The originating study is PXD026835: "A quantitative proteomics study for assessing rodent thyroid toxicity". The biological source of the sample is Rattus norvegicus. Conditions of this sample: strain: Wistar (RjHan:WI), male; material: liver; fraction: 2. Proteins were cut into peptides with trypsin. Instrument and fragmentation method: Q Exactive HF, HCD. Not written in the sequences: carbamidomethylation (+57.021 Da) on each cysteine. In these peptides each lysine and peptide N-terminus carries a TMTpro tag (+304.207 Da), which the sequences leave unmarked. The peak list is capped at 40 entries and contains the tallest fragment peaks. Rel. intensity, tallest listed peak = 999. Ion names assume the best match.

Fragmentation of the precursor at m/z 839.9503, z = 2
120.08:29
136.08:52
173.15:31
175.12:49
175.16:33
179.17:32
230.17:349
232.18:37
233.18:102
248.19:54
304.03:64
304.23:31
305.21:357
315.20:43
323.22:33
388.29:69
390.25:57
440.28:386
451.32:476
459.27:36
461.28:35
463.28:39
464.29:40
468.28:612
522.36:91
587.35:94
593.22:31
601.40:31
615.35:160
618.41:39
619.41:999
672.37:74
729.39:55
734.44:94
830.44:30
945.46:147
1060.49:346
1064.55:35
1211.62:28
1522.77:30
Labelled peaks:
| m/z | ion |
|---|---|
| 451.32 | y1 +K |
| 522.36 | y2 +A |
| 619.41 | y3 +P |
| 734.44 | y4 +D |
| 1064.55 | y8 |
| 1211.62 | y9 +F |
| 468.28 | b1 +Y |
| 615.35 | b2 +F |
| 672.37 | b3 +G |
| 729.39 | b4 +G |
| 830.44 | b5 +T |
| 945.46 | b6 +D |
| 1060.49 | b7 +D |
| 601.40 | y3-H2O |
| 440.28 | a1 |
| 587.35 | a2 |
| 120.08 | Imm-F |
| 136.08 | Imm-Y |
| 305.21 | cleaved tag |
Best match: YFGGTDDPAK - 99%
Molecular formula: C64[13C]14H117N13[15N]4O23
Calculated monoisotopic mass: 1677.8859 Da
Intensity explained: 77%